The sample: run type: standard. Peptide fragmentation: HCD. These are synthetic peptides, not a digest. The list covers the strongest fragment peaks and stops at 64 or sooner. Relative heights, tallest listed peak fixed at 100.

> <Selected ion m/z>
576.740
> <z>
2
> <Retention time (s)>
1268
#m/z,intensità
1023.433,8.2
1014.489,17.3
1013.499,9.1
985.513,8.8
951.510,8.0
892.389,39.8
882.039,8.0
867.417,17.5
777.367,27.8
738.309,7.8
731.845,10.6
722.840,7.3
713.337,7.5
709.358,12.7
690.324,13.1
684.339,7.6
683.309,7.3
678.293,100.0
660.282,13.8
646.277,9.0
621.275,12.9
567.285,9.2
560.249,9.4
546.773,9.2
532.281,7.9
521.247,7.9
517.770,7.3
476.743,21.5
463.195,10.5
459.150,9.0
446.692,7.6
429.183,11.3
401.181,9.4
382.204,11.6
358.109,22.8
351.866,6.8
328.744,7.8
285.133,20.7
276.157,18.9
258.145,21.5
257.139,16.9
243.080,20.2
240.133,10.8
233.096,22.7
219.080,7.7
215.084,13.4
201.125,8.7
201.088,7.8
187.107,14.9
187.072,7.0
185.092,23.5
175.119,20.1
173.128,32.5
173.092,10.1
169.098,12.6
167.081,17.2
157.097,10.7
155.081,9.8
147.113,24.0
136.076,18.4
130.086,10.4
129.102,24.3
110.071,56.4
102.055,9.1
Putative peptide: EMDVGTDEEK (99%)
Modified residues: none
Chemical formula: C45H73N11O22S
Calculated monoisotopic mass: 1151.4652 Da
Bond coverage: 7 of 9
Precursor neutral mass: 1151.465 Da
Residues whose order the peaks leave open: T6-E8
Interpreted peaks: y1 (147.11), y2 (276.16), y5 (621.28), y6 (678.29), y7 (777.37), y8 (892.39), y8++ (446.69), y9 (1023.43), y1-H2O (129.10), y1-NH3 (130.09), y2-H2O (258.15), y6-H2O (660.28), b2-H2O (243.08), b3-H2O (358.11), a1 (102.06), a2 (233.10)